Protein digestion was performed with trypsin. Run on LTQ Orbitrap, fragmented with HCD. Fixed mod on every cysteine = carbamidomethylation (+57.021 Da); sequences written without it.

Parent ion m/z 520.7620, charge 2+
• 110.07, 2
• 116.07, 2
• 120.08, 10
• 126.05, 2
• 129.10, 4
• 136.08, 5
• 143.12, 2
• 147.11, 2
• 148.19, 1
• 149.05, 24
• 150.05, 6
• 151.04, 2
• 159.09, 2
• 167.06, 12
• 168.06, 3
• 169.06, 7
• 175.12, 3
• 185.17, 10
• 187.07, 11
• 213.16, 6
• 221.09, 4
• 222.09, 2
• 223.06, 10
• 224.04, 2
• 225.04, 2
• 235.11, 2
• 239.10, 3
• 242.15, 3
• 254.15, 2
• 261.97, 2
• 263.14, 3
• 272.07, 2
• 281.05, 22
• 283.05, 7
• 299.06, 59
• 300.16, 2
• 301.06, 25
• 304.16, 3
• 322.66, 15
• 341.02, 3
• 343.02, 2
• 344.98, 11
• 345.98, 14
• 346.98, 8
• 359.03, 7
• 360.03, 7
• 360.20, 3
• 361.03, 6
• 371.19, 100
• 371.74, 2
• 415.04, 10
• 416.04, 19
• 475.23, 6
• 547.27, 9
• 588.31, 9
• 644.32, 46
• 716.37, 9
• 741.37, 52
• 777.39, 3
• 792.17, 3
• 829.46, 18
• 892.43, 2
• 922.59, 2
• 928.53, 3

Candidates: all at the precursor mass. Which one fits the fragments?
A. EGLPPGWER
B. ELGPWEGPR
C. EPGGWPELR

(A)

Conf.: 99%
Annotation: y6++ = 371.19 | y6 = 741.37 | y5 = 644.32 | y5++ = 322.66 | b2 = 187.07 | y4 = 547.27 | b2-H2O = 169.06 | y1 = 175.12 | y2 = 304.16 | b3 = 300.16 | imm. W = 159.09
Probable co-eluting peptide: IVLQIDNAR (2+, m/z 521.31): b2 = 213.16 | y3 = 360.20 | y4 = 475.23 | y5 = 588.31 | y6 = 716.37 | y7 = 829.46 | y8 = 928.53